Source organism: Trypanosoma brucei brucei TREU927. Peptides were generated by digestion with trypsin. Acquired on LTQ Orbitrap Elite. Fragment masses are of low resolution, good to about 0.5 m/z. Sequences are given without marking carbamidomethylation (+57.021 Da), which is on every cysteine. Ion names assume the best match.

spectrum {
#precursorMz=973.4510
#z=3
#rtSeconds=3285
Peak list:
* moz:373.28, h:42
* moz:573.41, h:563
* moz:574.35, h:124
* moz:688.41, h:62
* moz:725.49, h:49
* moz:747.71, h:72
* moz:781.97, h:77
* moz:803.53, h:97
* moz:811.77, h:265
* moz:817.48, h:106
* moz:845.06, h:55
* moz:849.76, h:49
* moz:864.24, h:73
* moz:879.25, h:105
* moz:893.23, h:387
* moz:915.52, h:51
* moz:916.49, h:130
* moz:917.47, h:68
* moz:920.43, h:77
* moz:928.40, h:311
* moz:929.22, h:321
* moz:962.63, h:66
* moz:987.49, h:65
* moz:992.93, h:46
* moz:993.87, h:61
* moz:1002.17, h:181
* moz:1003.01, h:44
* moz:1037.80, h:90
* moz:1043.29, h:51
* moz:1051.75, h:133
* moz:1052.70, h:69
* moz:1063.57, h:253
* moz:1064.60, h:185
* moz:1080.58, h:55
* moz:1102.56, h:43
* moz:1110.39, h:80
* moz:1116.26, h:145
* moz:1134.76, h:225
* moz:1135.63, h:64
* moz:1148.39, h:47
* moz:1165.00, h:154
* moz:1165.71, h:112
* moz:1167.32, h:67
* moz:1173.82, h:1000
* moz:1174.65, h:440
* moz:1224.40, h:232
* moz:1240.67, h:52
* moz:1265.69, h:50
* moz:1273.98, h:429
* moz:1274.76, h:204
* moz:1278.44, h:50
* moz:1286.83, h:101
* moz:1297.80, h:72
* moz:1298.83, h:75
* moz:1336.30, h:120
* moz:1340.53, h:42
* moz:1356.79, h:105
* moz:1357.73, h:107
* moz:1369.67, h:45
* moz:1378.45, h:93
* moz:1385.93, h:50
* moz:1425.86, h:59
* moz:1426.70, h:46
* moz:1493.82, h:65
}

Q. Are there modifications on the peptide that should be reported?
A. No, there is none to report.

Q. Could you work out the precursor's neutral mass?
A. Neutral mass = 3 × (m/z − 1.00728) = 2917.331 Da.

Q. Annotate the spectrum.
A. 573.41 = y5, 688.41 = y6 +D, 817.48 = y7 +E, 916.49 = y8 +V, 1063.57 = y9 +F, 1134.76 = y10 +A, 1297.80 = y11 +Y, 1425.86 = y12 +Q, 781.97 = y13^2 +H, 1102.56 = y18^2, 1167.32 = y19^2 +E, 1224.40 = y20^2 +N, 1273.98 = y21^2 +V, 373.28 = b2 +WW, 1356.79 = b10, 1493.82 = b11 +H, 811.77 = b12^2 +Q, 893.23 = b13^2 +Y, 928.40 = b14^2 +A, 1002.17 = b15^2 +F, 1051.75 = b16^2 +V, 1116.26 = b17^2 +E, 1173.82 = b18^2 +D, 1286.83 = b20^2 +PE, 1336.30 = b21^2 +V, 1357.73 = y22-H2O^2, 1240.67 = b9-NH3, 1165.00 = b18-H2O^2 or b18-NH3^2, 574.35 = y5+i, 917.47 = y8+i, 1064.60 = y9+i, 1135.63 = y10+i, 1426.70 = y12+i

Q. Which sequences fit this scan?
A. WWVNEEHEFVHQYAFVEDPEVTK
Match probability: 99%
Other candidates: none

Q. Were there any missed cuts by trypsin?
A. No, none.

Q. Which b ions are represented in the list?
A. b2, b10, b11, b12, b13, b14, b15, b16, b17, b18, b20 and b21.

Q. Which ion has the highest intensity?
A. The peak at m/z 1173.82 is the ion b18^2, which here means the first 18 residues (WWVNEEHEFVHQYAFVED), charge 2+.